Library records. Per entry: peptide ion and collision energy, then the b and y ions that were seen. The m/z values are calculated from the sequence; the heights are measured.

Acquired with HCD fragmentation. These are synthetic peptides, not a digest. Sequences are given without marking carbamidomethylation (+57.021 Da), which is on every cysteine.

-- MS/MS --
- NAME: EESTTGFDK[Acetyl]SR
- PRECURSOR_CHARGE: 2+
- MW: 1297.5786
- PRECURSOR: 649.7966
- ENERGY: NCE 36
Product m/z	rel. int.	assignment
175.119	0.13	y(1)
259.092	0.18	b(2)
262.151	0.13	y(2)
346.124	0.02	b(3)
347.680	0.03	y(5)++
426.714	0.02	y(7)++
432.257	0.53	y(3)
547.283	0.39	y(4)
694.352	0.29	y(5)
751.373	1.00	y(6)
852.421	0.59	y(7)
953.469	0.19	y(8)
1040.501	0.35	y(9)

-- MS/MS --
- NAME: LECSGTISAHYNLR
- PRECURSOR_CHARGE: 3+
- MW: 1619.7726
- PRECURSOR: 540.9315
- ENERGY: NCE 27
Product m/z	rel. int.	assignment
175.119	0.03	y(1)
243.134	0.30	b(2)
351.688	0.03	y(5)++
387.206	0.02	y(6)++
402.246	0.03	y(3)
403.165	0.05	b(3)
430.722	0.06	y(7)++
487.264	0.05	y(8)++
537.788	0.06	y(9)++
565.309	0.07	y(4)
566.299	0.20	y(10)++
609.815	0.38	y(11)++
689.830	1.00	y(12)++
702.368	0.11	y(5)
754.352	0.26	y(13)++
773.405	0.08	y(6)
860.437	0.22	y(7)
973.521	0.08	y(8)
1074.569	0.01	y(9)
1131.591	0.03	y(10)
1218.623	0.02	y(11)

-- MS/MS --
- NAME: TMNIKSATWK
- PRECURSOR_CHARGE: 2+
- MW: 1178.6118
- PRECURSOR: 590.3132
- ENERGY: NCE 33
Product m/z	rel. int.	assignment
147.113	0.65	y(1)
233.095	0.61	b(2)
333.192	0.31	y(2)
347.138	0.72	b(3)
360.706	0.04	y(6)++
417.248	0.06	y(7)++
434.240	0.16	y(3)
460.222	0.14	b(4)
474.269	0.67	y(8)++
505.277	0.13	y(4)
539.789	0.35	y(9)++
592.309	0.66	y(5)
675.349	0.04	b(6)
720.404	1.00	y(6)
746.387	0.05	b(7)
833.488	0.41	y(7)
847.434	0.16	b(8)
947.531	0.97	y(8)
1033.514	0.06	b(9)
1078.571	0.06	y(9)

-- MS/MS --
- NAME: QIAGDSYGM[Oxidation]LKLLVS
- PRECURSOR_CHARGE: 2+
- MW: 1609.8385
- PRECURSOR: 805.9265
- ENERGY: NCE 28
Product m/z	rel. int.	assignment
205.118	0.52	y(2)
242.150	1.00	b(2)
313.187	0.30	b(3)
318.202	0.07	y(3)
485.235	0.09	b(5)
572.267	0.07	b(6)
590.787	0.05	b(11)++
647.329	0.48	b(12)++
685.355	0.05	y(13)++
703.871	0.27	b(13)++
753.405	0.27	b(14)++
876.522	0.27	y(8)
939.388	0.16	b(9)
1039.586	0.16	y(9)
1126.618	0.25	y(10)
1241.645	0.09	y(11)
1293.651	0.11	b(12)
1298.666	0.32	y(12)
1369.703	0.68	y(13)
1406.735	0.07	b(13)

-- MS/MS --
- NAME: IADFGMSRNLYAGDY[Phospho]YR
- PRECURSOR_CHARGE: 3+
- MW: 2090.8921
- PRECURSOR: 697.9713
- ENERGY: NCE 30
Product m/z	rel. int.	assignment
175.119	0.05	y(1)
185.128	0.33	b(2)
300.155	0.29	b(3)
496.735	0.06	b(9)++
581.212	0.24	y(3)
696.239	0.07	y(4)
729.314	0.14	y(11)++
753.260	0.35	y(5)
794.834	0.12	y(12)++
823.345	0.61	y(13)++
824.297	0.54	y(6)
896.879	0.61	y(14)++
954.393	1.00	y(15)++
987.361	0.20	y(7)
989.911	0.73	y(16)++
992.462	0.10	b(9)
1105.546	0.11	b(10)
1214.488	0.04	y(9)

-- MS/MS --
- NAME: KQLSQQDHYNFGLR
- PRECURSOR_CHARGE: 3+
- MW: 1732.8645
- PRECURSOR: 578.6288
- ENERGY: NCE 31
Product m/z	rel. int.	assignment
175.119	0.13	y(1)
257.161	0.06	b(2)
345.224	0.10	y(3)
370.245	0.06	b(3)
453.733	0.20	y(7)++
483.244	0.12	b(8)++
492.293	0.14	y(4)
511.246	0.04	y(8)++
564.775	0.04	b(9)++
575.275	0.06	y(9)++
585.336	0.01	b(5)
606.336	0.40	y(5)
621.797	0.07	b(10)++
639.305	0.07	y(10)++
682.821	0.66	y(11)++
713.394	0.02	b(6)
723.842	0.04	b(12)++
739.363	1.00	y(12)++
769.399	0.46	y(6)
780.384	0.04	b(13)++
803.392	0.37	y(13)++
828.421	0.13	b(7)
906.458	0.23	y(7)
965.480	0.03	b(8)
1021.485	0.18	y(8)
1149.544	0.09	y(9)
1277.602	0.02	y(10)
1364.634	0.07	y(11)

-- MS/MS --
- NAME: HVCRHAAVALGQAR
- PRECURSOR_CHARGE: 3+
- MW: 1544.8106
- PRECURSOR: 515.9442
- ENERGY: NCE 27
Product m/z	rel. int.	assignment
175.119	0.07	y(1)
237.135	0.25	b(2)
277.137	0.01	b(4)++
345.666	0.10	b(5)++
381.185	0.34	b(6)++
416.703	0.50	b(7)++
431.236	0.28	y(4)
466.238	0.47	b(8)++
497.283	0.04	y(10)++
501.756	0.43	b(9)++
544.320	0.30	y(5)
553.266	0.03	b(4)
558.298	0.19	b(10)++
575.334	0.02	y(11)++
586.809	0.02	b(11)++
615.357	0.44	y(6)
650.838	0.04	b(12)++
655.349	1.00	y(12)++
686.357	0.04	b(13)++
690.325	0.05	b(5)
704.883	0.62	y(13)++
714.426	0.24	y(7)
785.463	0.18	y(8)
856.500	0.05	y(9)

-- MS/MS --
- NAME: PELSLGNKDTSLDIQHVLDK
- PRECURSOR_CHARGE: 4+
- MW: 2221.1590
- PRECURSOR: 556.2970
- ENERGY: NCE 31
Product m/z	rel. int.	assignment
147.113	0.35	y(1)
227.103	1.00	b(2)
262.140	0.31	y(2)
306.179	0.18	y(5)++
340.187	0.27	b(3)
370.208	0.04	y(6)++
375.224	0.31	y(3)
426.751	0.28	y(7)++
427.219	0.11	b(4)
474.292	0.27	y(4)
477.748	0.14	b(9)++
484.264	0.14	y(8)++
504.607	0.05	y(13)+++
528.272	0.07	b(10)++
540.303	0.08	b(5)
540.806	0.11	y(9)++
542.621	0.03	y(14)+++
561.628	0.05	y(15)+++
571.788	0.05	b(11)++
583.632	0.11	b(16)+++
584.322	0.18	y(10)++
597.324	0.04	b(6)
599.323	0.09	y(16)+++
611.351	0.53	y(5)
616.655	0.05	b(17)+++
628.330	0.23	b(12)++
634.846	0.16	y(11)++
654.349	0.04	b(18)+++
666.029	0.30	y(18)+++
685.844	0.46	b(13)++
692.359	0.20	y(12)++
692.692	0.08	b(19)+++
709.043	0.12	y(19)+++
711.367	0.07	b(7)
739.410	0.20	y(6)
742.386	0.04	b(14)++
756.407	0.07	y(13)++
806.415	0.04	b(15)++
813.428	0.03	y(14)++
841.939	0.14	y(15)++
852.494	0.11	y(7)
898.481	0.07	y(16)++
924.479	0.01	b(17)++
941.997	0.12	y(17)++
954.489	0.03	b(9)
967.521	0.16	y(8)
1080.605	0.04	y(9)
1167.637	0.04	y(10)
1268.684	0.01	y(11)
1370.680	0.04	b(13)
1383.711	0.01	y(12)

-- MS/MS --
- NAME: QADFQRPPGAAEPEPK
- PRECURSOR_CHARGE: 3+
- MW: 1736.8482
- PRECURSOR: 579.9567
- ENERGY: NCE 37
Product m/z	rel. int.	assignment
147.113	0.14	y(1)
200.103	0.04	b(2)
244.166	1.00	y(2)
315.130	0.02	b(3)
448.230	0.02	y(9)++
470.261	0.21	y(4)
496.756	0.03	y(10)++
574.807	0.07	y(11)++
599.304	0.01	y(5)
638.836	0.08	y(12)++
670.341	0.03	y(6)
712.370	0.05	y(13)++
741.378	0.02	y(7)
769.884	0.05	y(14)++
798.399	0.04	y(8)
805.402	0.01	y(15)++
895.452	0.04	y(9)
940.464	0.02	b(8)
992.505	0.05	y(10)
1268.602	0.03	b(12)

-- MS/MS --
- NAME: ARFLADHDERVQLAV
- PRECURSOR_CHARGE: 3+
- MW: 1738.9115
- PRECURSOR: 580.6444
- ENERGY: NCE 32
Product m/z	rel. int.	assignment
118.086	0.25	y(1)
189.123	0.22	y(2)
406.214	0.11	b(7)++
463.728	0.16	b(8)++
488.298	0.03	b(4)
528.249	0.01	b(9)++
533.786	0.07	y(9)++
559.335	0.04	b(5)
606.299	0.12	b(10)++
655.834	0.12	b(11)++
674.362	0.43	b(6)
685.436	0.03	y(6)
719.863	1.00	b(12)++
776.405	0.54	b(13)++
811.924	0.41	b(14)++
814.478	0.08	y(7)
926.448	0.12	b(8)
929.505	0.13	y(8)

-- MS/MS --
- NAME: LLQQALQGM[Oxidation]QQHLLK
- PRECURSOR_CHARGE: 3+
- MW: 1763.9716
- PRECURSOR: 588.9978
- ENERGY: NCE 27
Product m/z	rel. int.	assignment
147.113	0.13	y(1)
227.175	0.54	b(2)
260.197	0.12	y(2)
355.234	0.18	b(3)
373.281	0.07	y(3)
457.250	0.02	y(7)++
483.293	0.05	b(4)
485.761	0.24	y(8)++
510.340	0.10	y(4)
549.790	0.20	y(9)++
554.330	0.08	b(5)
606.332	0.33	y(10)++
638.398	0.05	y(5)
641.850	0.58	y(11)++
667.414	0.02	b(6)
705.880	0.58	y(12)++
753.398	0.12	b(13)++
766.457	0.07	y(6)
769.909	1.00	y(13)++
795.472	0.02	b(7)
809.940	0.02	b(14)++
826.451	0.26	y(14)++
913.492	0.02	y(7)
970.514	0.20	y(8)
1098.572	0.07	y(9)
1211.656	0.04	y(10)
1282.694	0.04	y(11)

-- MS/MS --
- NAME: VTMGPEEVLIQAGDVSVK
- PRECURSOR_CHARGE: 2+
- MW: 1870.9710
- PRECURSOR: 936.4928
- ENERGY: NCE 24
Product m/z	rel. int.	assignment
147.113	0.14	y(1)
201.123	0.14	b(2)
246.181	0.06	y(2)
332.164	0.03	b(3)
333.213	0.26	y(3)
389.185	0.14	b(4)
432.282	0.16	y(4)
547.309	0.06	y(5)
604.330	0.35	y(6)
615.281	0.07	b(6)
675.367	0.51	y(7)
742.404	0.51	y(14)++
744.323	0.24	b(7)
770.914	0.32	y(15)++
803.426	0.83	y(8)
836.435	0.58	y(16)++
843.392	0.31	b(8)
886.959	0.16	y(17)++
916.510	0.77	y(9)
956.476	0.23	b(9)
1029.594	1.00	y(10)
1069.560	0.21	b(10)
1128.662	0.50	y(11)
1197.618	0.09	b(11)
1257.705	0.19	y(12)
1268.656	0.05	b(12)
1325.677	0.02	b(13)
1386.747	0.07	y(13)
1440.704	0.03	b(14)
1483.800	0.31	y(14)
1539.772	0.05	b(15)
1540.822	0.28	y(15)
1671.862	0.06	y(16)